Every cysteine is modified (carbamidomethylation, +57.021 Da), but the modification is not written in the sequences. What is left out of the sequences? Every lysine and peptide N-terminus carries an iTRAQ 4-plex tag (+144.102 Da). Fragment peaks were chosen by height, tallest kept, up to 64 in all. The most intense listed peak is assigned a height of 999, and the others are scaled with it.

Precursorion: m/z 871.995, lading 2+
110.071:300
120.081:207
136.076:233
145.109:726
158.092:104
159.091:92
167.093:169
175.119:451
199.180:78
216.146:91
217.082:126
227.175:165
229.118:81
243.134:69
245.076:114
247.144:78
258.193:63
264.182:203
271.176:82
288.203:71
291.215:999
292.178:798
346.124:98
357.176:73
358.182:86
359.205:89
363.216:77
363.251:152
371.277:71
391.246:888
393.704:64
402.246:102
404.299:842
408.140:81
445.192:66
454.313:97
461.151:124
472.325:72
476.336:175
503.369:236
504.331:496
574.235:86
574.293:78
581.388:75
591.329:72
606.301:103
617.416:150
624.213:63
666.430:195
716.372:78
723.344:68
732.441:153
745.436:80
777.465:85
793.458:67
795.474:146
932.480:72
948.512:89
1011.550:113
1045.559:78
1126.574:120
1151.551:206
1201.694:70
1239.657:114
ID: FVILDTDEYVLK
Match confidence: very high, 99%
Other contenders: none
Monoisotopic mass: 1741.9746 Da
Explained intensity: 70%
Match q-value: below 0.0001
Source protein: EF-hand domain-containing protein 1 (Efhc1, Q9D9T8)
Residues: 503-514
Species: Mus musculus
Observed mass: 1741.975 Da
Order not fixed by the main ion series: T6-D7
Fragment ions: 120.081 (imm F), 136.076 (imm Y), 145.109 (whole tag), 199.180 (IL-CO internal), 217.082 (DT internal), 227.175 (IL internal), 229.118 (LD internal), 245.076 (DE internal), 264.182 (a1), 291.215 (y1), 292.178 (b1), 346.124 (TDE internal), 363.251 (a2), 391.246 (b2), 404.299 (y2), 408.140 (DEY internal), 445.192 (LDTD internal), 461.151 (DTDE internal), 476.336 (a3), 503.369 (y3), 504.331 (b3), 617.416 (b4), 666.430 (y4), 732.441 (b5), 777.465 (y5-H2O), 795.474 (y5), 948.512 (b7), 1011.550 (y7), 1126.574 (y8), 1239.657 (y9)

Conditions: organism=Mus musculus. Sample conditions: material: sperm; itraq mix: Cmtm4 knockout and wild type. Protease for the digest: trypsin. Acquisition was done on Q Exactive.